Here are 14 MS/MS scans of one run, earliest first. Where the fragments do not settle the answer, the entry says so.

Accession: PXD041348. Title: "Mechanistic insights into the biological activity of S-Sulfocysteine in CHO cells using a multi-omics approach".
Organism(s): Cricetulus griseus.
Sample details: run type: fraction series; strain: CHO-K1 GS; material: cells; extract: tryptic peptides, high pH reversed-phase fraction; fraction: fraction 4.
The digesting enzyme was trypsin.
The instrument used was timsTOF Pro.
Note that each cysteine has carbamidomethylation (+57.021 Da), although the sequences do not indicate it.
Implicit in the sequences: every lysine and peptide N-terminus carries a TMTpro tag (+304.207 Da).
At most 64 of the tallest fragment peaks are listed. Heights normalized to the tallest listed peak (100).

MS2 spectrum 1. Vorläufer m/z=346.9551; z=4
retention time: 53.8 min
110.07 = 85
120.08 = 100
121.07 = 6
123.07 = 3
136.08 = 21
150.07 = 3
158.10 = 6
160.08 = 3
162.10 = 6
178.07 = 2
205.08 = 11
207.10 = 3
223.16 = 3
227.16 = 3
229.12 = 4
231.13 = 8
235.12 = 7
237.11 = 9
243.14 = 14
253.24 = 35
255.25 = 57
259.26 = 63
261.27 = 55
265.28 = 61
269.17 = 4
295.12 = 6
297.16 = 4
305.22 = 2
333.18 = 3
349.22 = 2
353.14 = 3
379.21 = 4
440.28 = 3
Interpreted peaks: -
Peptide matches: unknown

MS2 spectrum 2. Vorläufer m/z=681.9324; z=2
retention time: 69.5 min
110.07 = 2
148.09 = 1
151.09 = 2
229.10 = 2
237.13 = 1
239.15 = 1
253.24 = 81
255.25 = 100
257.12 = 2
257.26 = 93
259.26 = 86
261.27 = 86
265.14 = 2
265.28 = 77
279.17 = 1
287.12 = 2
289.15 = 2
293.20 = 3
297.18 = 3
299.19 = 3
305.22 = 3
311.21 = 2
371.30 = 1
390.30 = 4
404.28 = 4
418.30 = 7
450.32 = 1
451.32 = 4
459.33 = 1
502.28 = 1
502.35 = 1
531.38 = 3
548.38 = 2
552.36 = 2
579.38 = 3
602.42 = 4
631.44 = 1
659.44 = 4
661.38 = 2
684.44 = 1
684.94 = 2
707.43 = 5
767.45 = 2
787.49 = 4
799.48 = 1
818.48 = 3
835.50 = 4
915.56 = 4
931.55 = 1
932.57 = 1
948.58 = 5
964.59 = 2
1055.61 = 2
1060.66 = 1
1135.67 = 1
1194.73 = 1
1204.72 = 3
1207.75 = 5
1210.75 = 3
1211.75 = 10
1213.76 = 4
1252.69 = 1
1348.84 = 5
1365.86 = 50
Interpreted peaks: -
Peptide matches: no reliable match

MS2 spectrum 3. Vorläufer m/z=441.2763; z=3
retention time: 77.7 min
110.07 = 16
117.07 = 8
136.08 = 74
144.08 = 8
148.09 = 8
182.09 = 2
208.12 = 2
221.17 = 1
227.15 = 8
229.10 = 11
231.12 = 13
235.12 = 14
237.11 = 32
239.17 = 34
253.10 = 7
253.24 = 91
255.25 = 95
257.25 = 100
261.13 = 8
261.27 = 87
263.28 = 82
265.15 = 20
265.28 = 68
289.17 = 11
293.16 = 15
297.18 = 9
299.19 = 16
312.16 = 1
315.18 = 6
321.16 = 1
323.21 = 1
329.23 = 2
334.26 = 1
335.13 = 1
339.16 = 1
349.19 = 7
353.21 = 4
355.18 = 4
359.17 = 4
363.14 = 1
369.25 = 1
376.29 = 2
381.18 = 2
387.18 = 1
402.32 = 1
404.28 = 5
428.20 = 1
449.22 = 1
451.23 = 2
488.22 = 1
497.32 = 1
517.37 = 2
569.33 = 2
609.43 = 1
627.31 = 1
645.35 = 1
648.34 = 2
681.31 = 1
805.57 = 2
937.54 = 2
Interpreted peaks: -
Peptide matches: no peptide assigned

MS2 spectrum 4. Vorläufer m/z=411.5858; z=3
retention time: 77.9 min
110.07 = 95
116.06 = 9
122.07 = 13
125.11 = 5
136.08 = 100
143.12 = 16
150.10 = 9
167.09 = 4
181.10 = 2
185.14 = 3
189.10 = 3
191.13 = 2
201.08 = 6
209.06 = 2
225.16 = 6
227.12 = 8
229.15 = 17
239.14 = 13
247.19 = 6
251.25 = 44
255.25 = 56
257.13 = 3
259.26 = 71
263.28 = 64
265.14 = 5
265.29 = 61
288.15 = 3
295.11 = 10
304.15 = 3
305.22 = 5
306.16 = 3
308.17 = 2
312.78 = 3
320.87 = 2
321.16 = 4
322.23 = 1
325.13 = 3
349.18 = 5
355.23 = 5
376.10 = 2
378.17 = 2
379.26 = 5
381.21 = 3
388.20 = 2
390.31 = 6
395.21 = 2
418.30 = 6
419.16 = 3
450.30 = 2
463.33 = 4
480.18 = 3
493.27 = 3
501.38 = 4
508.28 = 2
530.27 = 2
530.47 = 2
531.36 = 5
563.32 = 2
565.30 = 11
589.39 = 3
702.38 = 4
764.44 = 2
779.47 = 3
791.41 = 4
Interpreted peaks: y3 395.21 | y4 508.28 | y5 565.30 | y6 702.38 | b1 418.30 | y2-NH3 321.16 | y3-NH3 378.17 | a1 390.31 | imm(H) 110.07 | imm(Y) 136.08
Peptide matches: {"LIHGLGYR": "45%"}

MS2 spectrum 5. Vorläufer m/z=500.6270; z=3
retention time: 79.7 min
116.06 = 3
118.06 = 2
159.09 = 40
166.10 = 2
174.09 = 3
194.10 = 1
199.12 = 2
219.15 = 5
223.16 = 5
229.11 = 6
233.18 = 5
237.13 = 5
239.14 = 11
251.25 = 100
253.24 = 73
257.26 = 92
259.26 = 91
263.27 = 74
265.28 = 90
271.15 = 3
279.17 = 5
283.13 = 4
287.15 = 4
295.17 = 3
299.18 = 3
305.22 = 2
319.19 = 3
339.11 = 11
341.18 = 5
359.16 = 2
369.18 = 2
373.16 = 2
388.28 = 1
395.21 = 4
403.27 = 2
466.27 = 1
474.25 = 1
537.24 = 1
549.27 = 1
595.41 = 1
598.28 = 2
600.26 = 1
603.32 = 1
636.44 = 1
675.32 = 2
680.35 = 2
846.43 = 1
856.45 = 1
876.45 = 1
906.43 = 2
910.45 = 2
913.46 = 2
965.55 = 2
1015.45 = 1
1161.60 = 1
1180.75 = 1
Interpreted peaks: -
Peptide matches: unidentified

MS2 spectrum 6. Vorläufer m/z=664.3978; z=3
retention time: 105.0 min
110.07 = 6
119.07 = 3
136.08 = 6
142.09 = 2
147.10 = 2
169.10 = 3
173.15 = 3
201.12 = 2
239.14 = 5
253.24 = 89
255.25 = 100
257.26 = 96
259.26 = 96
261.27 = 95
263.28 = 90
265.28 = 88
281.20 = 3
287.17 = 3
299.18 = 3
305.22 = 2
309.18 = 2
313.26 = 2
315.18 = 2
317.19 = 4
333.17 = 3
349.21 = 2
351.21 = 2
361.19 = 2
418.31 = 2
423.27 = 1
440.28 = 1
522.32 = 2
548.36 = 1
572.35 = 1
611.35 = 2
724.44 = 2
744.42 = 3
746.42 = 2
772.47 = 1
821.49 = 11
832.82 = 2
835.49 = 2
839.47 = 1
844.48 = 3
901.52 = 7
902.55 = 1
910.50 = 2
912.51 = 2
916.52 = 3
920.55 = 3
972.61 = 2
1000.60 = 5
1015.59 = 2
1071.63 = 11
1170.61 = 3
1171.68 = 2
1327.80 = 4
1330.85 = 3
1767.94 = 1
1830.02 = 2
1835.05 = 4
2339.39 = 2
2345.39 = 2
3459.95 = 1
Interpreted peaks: -
Peptide matches: unidentified

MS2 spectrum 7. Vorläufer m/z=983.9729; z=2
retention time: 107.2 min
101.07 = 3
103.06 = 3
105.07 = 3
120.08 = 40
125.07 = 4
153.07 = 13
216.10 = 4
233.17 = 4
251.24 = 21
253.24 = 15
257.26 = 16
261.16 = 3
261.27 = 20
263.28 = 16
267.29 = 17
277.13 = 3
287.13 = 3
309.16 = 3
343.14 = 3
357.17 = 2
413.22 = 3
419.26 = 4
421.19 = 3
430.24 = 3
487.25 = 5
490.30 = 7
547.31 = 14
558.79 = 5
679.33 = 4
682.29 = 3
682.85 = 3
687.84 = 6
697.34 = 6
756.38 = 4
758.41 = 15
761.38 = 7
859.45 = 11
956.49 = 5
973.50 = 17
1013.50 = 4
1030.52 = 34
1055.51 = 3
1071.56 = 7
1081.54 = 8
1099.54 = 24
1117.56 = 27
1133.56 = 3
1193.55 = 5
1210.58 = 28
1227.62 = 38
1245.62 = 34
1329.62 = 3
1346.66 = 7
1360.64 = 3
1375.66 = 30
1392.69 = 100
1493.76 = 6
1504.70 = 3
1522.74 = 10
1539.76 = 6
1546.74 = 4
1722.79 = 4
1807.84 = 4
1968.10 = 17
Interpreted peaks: -
Peptide matches: no peptide assigned

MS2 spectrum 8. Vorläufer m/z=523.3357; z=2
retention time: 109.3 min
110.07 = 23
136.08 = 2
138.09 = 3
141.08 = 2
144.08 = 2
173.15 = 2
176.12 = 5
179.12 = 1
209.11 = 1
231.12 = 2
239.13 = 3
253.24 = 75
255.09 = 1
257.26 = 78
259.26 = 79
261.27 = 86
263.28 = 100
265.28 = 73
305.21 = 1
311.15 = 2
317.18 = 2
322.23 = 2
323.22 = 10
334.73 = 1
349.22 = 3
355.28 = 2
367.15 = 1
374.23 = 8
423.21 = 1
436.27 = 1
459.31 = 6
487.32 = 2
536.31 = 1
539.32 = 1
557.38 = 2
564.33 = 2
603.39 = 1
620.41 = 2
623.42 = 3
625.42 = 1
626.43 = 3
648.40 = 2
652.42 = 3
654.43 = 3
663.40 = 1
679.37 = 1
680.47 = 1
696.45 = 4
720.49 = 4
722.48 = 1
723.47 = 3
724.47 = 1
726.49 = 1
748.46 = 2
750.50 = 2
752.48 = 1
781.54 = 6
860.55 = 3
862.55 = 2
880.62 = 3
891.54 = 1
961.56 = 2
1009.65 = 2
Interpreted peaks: -
Peptide matches: unassigned

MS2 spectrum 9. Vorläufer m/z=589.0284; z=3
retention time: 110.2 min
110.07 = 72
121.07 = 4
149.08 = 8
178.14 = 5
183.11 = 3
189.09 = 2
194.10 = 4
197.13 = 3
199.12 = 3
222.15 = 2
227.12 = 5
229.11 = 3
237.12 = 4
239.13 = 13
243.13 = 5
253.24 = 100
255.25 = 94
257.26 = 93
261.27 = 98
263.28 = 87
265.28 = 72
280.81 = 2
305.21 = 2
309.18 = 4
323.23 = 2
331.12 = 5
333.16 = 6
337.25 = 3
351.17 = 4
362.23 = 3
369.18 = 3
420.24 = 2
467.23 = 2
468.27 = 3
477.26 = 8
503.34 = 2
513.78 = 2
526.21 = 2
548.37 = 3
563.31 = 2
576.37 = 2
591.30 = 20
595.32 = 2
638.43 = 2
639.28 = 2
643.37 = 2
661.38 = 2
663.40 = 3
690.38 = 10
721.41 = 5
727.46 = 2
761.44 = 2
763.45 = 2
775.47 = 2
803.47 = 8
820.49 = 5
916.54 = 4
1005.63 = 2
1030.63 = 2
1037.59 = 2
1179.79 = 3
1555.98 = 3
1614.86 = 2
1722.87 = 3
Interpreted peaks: -
Peptide matches: no peptide assigned

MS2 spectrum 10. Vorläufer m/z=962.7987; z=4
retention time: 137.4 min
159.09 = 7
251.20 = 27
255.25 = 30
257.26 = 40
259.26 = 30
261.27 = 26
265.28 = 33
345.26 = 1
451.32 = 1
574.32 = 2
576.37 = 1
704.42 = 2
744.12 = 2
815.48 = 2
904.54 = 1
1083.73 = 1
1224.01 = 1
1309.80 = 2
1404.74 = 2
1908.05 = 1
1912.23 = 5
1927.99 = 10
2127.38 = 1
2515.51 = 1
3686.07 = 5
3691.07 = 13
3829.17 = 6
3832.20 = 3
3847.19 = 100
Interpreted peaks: -
Peptide matches: not identified

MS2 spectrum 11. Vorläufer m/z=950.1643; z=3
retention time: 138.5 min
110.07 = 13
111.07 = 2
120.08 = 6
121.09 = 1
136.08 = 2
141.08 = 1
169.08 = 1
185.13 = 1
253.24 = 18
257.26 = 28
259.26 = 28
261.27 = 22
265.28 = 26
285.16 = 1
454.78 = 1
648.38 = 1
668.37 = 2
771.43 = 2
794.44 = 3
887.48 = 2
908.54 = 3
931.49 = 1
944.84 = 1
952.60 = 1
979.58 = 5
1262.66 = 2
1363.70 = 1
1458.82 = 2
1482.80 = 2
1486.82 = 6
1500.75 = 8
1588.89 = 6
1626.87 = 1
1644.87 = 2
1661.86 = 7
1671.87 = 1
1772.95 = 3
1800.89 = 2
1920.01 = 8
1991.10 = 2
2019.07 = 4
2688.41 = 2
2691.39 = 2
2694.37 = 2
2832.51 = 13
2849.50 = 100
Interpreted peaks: -
Peptide matches: unknown
A peptide near this m/z would explain some peaks: TELFIAAEGIHTGQFVYCGK [z=3] - b3 648.38 | b5 908.54 | b6 979.58 | y9 1363.70 | b11 1486.82 | b14 1772.95 | b15 1920.01 | b16 2019.07

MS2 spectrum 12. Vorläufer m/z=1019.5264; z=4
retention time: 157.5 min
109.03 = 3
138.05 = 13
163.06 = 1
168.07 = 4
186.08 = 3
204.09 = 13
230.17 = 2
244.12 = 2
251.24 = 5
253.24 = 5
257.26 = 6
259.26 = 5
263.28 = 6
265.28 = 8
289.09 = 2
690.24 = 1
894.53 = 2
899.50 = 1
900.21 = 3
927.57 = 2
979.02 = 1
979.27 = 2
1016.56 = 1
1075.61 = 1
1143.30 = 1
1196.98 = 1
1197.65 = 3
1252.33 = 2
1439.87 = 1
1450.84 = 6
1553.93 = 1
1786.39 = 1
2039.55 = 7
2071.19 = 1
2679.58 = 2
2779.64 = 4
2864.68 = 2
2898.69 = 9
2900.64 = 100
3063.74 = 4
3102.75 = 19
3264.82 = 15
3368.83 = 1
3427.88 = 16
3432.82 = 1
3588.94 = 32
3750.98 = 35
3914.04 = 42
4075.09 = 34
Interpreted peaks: -
Peptide matches: not identified

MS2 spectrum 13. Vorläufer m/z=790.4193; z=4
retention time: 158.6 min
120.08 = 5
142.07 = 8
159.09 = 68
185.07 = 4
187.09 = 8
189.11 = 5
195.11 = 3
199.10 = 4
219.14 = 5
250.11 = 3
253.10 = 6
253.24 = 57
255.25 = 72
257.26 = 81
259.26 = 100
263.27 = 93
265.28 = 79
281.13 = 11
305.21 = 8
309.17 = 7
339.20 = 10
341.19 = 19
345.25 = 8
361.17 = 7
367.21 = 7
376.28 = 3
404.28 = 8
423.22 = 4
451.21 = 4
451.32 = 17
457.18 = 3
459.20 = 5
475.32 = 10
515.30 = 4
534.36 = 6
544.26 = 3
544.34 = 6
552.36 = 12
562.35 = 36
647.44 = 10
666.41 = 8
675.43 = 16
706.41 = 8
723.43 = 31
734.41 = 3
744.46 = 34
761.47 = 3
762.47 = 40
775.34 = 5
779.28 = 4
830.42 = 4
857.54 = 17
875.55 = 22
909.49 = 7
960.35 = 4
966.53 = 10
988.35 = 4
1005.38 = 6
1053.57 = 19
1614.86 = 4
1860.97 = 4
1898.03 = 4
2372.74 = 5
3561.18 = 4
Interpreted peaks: -
Peptide matches: no peptide assigned

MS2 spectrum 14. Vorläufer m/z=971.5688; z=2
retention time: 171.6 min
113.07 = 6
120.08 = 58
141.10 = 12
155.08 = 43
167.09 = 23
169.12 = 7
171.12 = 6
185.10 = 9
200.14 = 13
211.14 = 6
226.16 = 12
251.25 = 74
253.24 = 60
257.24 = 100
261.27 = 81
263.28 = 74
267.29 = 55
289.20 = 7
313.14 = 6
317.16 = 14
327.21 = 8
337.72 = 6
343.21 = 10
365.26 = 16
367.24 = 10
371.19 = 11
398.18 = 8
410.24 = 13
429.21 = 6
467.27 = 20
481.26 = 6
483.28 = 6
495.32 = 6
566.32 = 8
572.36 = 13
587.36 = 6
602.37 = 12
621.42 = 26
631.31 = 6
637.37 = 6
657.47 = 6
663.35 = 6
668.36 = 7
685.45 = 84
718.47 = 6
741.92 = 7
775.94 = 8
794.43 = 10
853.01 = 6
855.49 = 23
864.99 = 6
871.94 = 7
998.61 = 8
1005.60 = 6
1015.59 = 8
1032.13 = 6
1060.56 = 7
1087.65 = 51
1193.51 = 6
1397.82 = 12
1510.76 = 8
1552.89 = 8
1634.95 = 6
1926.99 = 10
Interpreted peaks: -
Peptide matches: no confident match